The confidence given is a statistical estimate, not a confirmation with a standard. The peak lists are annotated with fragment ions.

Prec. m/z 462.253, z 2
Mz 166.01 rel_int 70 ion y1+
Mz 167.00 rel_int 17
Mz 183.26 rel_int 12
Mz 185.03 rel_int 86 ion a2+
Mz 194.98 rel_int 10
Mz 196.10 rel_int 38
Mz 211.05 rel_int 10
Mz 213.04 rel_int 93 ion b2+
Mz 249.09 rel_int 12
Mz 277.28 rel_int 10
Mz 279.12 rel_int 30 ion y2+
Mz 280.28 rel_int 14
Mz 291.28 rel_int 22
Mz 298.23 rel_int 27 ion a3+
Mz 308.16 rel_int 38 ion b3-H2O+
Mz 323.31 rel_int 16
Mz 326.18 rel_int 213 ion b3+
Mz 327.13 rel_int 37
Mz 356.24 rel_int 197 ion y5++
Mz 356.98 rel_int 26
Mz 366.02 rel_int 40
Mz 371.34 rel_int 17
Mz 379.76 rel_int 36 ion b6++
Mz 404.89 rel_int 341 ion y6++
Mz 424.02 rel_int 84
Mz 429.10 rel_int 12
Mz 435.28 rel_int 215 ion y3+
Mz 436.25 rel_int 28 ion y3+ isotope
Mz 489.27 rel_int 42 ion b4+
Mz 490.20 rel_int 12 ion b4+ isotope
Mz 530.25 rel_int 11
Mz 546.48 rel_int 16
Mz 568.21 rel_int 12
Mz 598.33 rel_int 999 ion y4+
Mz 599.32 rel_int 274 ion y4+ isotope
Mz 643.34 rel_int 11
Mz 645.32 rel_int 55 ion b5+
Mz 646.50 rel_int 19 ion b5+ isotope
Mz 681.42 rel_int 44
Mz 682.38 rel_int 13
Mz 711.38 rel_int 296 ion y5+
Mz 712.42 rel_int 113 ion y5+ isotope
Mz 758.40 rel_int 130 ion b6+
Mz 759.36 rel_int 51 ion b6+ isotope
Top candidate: DPIYRIF [0.99]
Monoisotopic mass: 922.4913 Da; Explained intensity: 87%; Bond coverage: 6 of 6; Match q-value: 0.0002; From protein: Elongation factor 2 (eft201, O14460); Residues: 279-285; Species: Schizosaccharomyces pombe; Order taken from the database: none

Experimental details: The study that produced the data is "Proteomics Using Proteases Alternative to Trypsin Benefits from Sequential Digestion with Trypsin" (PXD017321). Species sampled: Schizosaccharomyces pombe OY26. Sample details: strain: oy26; material: whole cell lysate; extract: in-gel digest with AspN. Proteolysis was carried out with Asp-N. Acquired on LTQ Orbitrap Elite with CID. Fragment masses are of low resolution, good to about 0.5 m/z.